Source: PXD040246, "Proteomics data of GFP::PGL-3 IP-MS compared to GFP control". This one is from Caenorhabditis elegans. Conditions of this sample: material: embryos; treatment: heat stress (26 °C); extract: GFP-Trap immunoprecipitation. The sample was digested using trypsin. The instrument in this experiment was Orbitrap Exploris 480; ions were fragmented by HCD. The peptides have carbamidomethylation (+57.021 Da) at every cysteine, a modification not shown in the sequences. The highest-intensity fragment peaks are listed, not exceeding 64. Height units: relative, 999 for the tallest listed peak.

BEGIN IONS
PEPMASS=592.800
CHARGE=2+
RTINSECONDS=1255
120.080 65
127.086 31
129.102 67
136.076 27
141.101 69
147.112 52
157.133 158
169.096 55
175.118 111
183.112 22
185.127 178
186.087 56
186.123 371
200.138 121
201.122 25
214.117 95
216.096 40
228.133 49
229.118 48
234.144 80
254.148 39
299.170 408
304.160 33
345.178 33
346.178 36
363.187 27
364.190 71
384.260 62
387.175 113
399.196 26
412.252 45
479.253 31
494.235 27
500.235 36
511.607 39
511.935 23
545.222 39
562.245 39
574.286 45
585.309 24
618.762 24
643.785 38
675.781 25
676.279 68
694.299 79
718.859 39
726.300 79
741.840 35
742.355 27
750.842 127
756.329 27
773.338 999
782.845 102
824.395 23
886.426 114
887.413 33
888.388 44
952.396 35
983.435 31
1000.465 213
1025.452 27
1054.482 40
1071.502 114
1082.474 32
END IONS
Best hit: IANLPNEEER 99%
Molecular formula: C49H81N15O19; Calculated mass: 1183.5833 Da; Share of listed intensity explained: 55%; Measured neutral mass: 1183.585 Da; Residues the ladder does not order: P5-N6
Identified fragments:
a2: 157.133
y1: 175.118
b2: 185.127
internal-AN: 186.087
internal-NL-CO: 200.138
internal-NL: 228.133
b3: 299.170
y2: 304.160
a4: 384.260
y6^2+: 387.175
b4: 412.252
y4-NH3: 545.222
y4: 562.245
y6: 773.338
y7: 886.426
y8-NH3: 983.435
y8: 1000.465
y9-NH3: 1054.482
y9: 1071.502